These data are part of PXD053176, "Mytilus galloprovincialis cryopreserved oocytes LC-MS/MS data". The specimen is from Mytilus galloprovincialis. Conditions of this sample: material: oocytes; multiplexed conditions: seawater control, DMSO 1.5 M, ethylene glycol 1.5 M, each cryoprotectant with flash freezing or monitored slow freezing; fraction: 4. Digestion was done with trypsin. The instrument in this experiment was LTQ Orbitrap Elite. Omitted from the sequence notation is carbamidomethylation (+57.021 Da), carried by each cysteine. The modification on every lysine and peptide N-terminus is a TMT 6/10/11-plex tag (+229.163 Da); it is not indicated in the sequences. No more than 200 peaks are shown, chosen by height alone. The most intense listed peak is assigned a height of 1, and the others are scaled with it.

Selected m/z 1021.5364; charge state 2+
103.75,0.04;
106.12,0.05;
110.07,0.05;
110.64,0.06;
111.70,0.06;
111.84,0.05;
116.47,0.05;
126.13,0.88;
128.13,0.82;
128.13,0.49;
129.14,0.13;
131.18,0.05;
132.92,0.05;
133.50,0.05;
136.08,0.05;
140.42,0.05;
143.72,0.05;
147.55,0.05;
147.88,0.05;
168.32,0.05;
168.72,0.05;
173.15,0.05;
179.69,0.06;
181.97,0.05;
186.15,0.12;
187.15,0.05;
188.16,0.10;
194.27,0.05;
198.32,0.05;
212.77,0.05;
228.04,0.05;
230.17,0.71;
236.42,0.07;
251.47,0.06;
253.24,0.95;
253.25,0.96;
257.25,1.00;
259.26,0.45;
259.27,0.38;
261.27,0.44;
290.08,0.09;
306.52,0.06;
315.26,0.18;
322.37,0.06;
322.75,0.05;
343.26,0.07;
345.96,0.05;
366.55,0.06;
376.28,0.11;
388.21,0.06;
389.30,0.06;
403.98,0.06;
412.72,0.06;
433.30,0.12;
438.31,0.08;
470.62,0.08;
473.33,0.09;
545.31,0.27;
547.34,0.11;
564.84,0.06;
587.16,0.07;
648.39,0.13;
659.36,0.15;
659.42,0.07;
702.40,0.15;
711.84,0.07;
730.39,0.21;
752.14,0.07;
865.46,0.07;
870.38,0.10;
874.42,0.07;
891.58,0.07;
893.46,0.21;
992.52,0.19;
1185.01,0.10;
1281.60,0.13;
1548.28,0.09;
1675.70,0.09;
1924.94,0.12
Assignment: LSDGGAYVCEITNGK
Certainty: very strong
Modifications: only the fixed ones
Calculated monoisotopic mass: 2041.0556 Da
Bonds covered: 11 of 14
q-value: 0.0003
Protein match: Obscurin-RhoGEF (MGAL_10B050380, A0A8B6D3Z8)
Organism: Mytilus galloprovincialis
Order not shown by the fragments: S2-D3, C9-E10
What each peak is:
126.13,reporter
128.13,reporter
128.13,reporter
129.14,reporter
136.08,imm. Y
230.17,whole tag
315.26,a1
343.26,b1
376.28,y1
433.30,y2
545.31,b3
547.34,y3
648.39,y4
659.36,b5
702.40,a6
730.39,b6
865.46,a7
893.46,b7
992.52,b8
1281.60,b10